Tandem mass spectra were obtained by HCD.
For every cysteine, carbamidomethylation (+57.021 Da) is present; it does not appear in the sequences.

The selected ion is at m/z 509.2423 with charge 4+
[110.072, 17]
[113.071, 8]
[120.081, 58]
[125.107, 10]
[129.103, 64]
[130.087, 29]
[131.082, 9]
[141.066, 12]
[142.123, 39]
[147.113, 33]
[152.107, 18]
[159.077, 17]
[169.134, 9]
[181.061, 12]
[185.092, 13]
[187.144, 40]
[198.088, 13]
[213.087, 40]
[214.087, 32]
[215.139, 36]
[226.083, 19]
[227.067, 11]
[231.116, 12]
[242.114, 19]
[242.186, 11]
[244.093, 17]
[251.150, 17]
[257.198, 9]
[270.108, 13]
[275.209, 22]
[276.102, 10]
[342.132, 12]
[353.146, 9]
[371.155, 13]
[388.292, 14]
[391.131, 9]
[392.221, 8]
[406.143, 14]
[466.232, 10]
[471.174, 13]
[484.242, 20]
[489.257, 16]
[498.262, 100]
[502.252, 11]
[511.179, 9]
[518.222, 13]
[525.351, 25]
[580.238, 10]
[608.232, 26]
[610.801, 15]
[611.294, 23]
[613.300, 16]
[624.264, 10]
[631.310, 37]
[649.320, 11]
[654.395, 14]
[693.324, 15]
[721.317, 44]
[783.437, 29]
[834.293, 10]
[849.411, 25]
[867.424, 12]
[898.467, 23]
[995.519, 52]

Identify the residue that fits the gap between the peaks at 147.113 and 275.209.
That is a gap of 128.096, so it matches lysine (K) (residue mass 128.095).

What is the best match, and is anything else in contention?
LTGTEFM(+15.99)QDPDEEHLKK
Probability correct: 99%

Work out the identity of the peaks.
147.11 -> y1; 275.21 -> y2; 388.29 -> y3; 525.35 -> y4; 654.40 -> y5; 783.44 -> y6; 392.22 -> y6++; 898.47 -> y7; 995.52 -> y8; 498.26 -> y8++; 693.32 -> y11++; 215.14 -> b2; 502.25 -> b5; 649.32 -> b6; 129.10 -> y1-H2O; 130.09 -> y1-NH3; 257.20 -> y2-H2O; 489.26 -> y8-H2O++; 610.80 -> y10-H2O++; 611.29 -> y10-NH3++; 484.24 -> b5-H2O; 631.31 -> b6-H2O; 187.14 -> a2; 131.08 -> int TG-CO; 141.07 -> int TG-H2O; 159.08 -> int TG; 185.09 -> int DP-CO; 213.09 -> int DP; 242.19 -> int LK; 244.09 -> int QD; 251.15 -> int HL; 276.10 -> int M(+15.99)Q; 342.13 -> int PDE; 391.13 -> int M(+15.99)QD; 471.17 -> int PDEE; 511.18 -> int DEEH; 608.23 -> int PDEEH; 721.32 -> int PDEEHL; 110.07 -> immonium H; 120.08 -> immonium F

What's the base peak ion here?
What appears at m/z 498.262 is y8++, namely the last 8 residues (PDEEHLKK), charge 2+.

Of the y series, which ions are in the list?
y1, y2, y3, y4, y5, y6, y7, y8 and y11.

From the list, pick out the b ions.
b2, b5 and b6.